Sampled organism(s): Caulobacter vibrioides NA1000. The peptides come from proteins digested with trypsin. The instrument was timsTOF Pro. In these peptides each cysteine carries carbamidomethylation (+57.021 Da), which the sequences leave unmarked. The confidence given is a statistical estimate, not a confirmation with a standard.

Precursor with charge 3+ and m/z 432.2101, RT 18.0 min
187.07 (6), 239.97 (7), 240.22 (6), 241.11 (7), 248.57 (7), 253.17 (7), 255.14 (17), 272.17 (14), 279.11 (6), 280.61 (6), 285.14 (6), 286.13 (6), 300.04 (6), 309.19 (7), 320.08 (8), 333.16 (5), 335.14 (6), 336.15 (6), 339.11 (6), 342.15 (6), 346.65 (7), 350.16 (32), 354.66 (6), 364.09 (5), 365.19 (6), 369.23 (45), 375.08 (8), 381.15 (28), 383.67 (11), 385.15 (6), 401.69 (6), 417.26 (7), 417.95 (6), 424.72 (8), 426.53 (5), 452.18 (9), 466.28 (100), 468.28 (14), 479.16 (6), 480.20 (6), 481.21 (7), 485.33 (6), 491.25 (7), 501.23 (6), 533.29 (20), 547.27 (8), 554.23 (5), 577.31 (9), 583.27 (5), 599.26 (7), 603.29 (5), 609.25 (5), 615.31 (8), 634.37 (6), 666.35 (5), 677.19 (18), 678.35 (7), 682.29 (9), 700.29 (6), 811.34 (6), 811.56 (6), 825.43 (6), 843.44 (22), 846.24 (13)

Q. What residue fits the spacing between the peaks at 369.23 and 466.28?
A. The difference is 97.05, which corresponds to proline (P), residue mass 97.05.

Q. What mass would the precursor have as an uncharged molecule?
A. Subtract 1.00728 from the m/z and multiply the result by 3: 1293.608 Da.

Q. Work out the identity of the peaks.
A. 187.07 [b2], 255.14 [y2-NH3], 272.17 [y2], 369.23 [y3], 426.53 [parent-NH3+++], 452.18 [b4], 466.28 [y4], 577.31 [y5-H2O], 599.26 [b5], 603.29 [y10-H2O++], 678.35 [y6-H2O], 682.29 [b6-H2O], 700.29 [b6], 811.34 [b7-H2O], 825.43 [y7-H2O], 843.44 [y7]

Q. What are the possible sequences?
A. ADQHFTEPPPR
Confidence in the match: 0.99